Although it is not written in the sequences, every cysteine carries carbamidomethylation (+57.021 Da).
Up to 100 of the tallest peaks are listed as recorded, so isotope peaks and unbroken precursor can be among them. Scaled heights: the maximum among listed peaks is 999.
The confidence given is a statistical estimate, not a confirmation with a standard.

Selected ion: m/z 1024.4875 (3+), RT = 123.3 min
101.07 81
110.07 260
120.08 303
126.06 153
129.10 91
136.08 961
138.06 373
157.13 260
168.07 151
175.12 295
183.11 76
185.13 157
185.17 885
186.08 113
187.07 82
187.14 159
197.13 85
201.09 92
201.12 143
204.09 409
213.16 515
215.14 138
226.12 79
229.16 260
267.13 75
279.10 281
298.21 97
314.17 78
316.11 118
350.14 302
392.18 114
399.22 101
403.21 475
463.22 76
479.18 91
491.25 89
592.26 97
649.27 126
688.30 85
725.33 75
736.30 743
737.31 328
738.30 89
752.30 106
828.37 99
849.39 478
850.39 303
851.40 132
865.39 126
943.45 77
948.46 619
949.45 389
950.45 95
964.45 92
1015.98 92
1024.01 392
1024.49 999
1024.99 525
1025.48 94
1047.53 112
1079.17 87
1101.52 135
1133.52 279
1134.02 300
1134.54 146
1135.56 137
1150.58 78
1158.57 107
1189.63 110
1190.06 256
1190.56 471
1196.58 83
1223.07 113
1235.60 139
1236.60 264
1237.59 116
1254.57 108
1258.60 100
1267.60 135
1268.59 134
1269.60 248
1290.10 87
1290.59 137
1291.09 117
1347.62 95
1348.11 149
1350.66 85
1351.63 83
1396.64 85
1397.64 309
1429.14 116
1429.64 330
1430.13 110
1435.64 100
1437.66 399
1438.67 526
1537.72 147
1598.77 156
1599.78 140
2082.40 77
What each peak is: 101.07 immonium Q, 110.07 immonium H, 136.08 immonium Y, 175.12 y1, 187.14 a2, 197.13 b2-H2O, 215.14 b2, 314.17 internal-AEL, 316.11 internal-DAE, 350.14 internal-YDA, 392.18 internal-LYD, 403.21 y3, 463.22 internal-LYDA, 479.18 internal-YDAE, 649.27 y5, 736.30 y6, 737.31 y6 M+1, 849.39 y7, 850.39 y7 M+1, 851.40 y7 M+2, 943.45 y17-NH3^2+, 948.46 y8, 1047.53 y9, 1235.60 y11, 1236.60 y11 M+1, 1437.66 y13, 1438.67 y13 M+1
Ranked matches:
1. TLYDAELSQM(+15.99)QSHISDTSVVLSMDNNR picked at isotope +1 (prob. 85%)
2. (+43.01)-HLNEEELGQLQTQASDTSVVLSMDNNR (prob. 5%)
PTMs: oxidation on M10; Molecular formula: C126H204N36O49S2; Calculated mass: 3069.4019 Da; Matched intensity: 35%; Bonds covered: 10 of 26; Order not shown by the fragments: T1-L2, Y3-I14, S15-D16, T17-S18, M23-D24

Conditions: The sample was prepared from Homo sapiens. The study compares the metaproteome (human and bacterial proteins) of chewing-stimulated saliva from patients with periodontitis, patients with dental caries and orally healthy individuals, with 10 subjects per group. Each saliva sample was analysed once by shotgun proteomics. Sample details: material: stimulated saliva; extract: LysC and trypsin digest; method: nano-LC C18 reversed phase, Q Exactive HF, top12 DDA HCD. Enzyme used for proteolysis: trypsin. How were the ions fragmented? By HCD.